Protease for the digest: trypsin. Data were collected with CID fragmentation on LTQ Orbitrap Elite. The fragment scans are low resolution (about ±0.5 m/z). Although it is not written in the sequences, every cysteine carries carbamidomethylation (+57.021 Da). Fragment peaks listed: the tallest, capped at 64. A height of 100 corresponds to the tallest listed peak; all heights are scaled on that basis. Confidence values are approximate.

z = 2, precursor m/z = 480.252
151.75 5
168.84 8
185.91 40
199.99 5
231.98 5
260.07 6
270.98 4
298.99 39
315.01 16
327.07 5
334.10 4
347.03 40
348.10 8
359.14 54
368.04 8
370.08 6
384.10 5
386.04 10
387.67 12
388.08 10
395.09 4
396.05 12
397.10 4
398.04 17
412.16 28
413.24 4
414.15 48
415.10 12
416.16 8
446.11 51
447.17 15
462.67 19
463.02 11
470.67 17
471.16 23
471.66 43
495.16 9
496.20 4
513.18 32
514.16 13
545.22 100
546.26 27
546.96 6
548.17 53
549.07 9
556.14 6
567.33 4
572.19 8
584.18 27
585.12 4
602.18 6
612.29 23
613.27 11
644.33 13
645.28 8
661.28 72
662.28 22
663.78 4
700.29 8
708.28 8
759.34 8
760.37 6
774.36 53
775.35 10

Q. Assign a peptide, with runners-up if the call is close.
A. GQILCKPGS
ID confidence: confident, 99%
Next best: none

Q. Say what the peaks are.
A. b2 (185.91), y3 (260.07), b3 (298.99), y4-H2O (370.08), y7^2 (387.67), y4 (388.08), b4-NH3 (395.09), b4 (412.16), b4+i (413.24), precursor-H2O^2 (471.66), y5 (548.17), y5+i (549.07), b5 (572.19), y6 (661.28), y6+i (662.28), b6 (700.29), y7 (774.36), y7+i (775.35)

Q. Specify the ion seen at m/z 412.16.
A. Ion b4 is the peak at m/z 412.16: the first 4 residues (GQIL), charge 1+.

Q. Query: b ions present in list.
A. b2, b3, b4, b5 and b6.